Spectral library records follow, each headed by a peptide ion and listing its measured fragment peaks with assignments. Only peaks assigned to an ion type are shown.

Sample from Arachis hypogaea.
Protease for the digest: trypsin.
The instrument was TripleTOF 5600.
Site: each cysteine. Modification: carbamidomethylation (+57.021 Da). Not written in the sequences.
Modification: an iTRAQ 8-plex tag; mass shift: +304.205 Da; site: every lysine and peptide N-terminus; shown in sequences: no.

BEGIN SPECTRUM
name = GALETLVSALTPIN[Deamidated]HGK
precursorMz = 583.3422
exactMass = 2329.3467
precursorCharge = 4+
405.273 = 0.238 <a2+>; 433.267 = 0.622 <b2+>; 451.323 = 0.427 <y1+>; 485.786 = 0.200 <y6++>
508.344 = 0.439 <y2+>; 536.303 = 0.223 <y7++>; 645.396 = 0.465 <y3+>; 675.397 = 1.000 <b4+>
758.442 = 0.390 <b5-H2O+>; 760.425 = 0.436 <y4+>; 776.443 = 0.468 <b5+>; 873.518 = 0.144 <y5+>
889.538 = 0.336 <b6+>
END SPECTRUM
Estimated confidence: firm